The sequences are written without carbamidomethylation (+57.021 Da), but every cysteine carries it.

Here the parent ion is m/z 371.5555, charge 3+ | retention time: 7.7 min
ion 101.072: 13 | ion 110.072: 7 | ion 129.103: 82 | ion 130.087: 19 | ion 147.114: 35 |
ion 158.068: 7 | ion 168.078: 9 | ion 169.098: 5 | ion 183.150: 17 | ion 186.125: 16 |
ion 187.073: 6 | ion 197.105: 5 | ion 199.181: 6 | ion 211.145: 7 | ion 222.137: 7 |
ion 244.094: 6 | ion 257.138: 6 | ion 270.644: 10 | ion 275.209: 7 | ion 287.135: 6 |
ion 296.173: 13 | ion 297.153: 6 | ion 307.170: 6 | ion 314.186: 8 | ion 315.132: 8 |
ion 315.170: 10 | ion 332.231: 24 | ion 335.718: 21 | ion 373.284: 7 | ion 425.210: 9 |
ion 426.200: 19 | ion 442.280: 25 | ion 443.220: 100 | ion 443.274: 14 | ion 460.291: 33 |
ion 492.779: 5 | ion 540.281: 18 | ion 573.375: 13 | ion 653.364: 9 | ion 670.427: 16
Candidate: KGEGAPIQGKK (high)
Modified residues: none
Chemical formula: C48H85N15O15
Calculated monoisotopic mass: 1111.6350 Da
Intensity explained: 68%
Source protein: Ribosome-binding protein 1 (RRBP1, Q9P2E9)
Residues: 539-549
Neutral mass: 1111.645 Da
Peak identities: 101.072 is immonium Q, 129.103 is y1-H2O, 130.087 is y1-NH3, 147.114 is y1, 169.098 is b2-NH3, 183.150 is int(PI-CO), 186.125 is b2, 187.073 is int(GE), 211.145 is int(PI), 222.137 is y4-NH3^2, 244.094 is int(GEG), 270.644 is b6^2, 275.209 is y2, 314.186 is int(QGK), 315.132 is int(GEGA), 315.170 is b3, 332.231 is y3, 335.718 is y6^2, 426.200 is b5-NH3, 442.280 is y4-H2O, 460.291 is y4, 492.779 is y10^2, 540.281 is b6, 573.375 is y5, 653.364 is b7, 670.427 is y6

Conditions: Sample organism: Homo sapiens. Protease: trypsin. Fragmentation = HCD.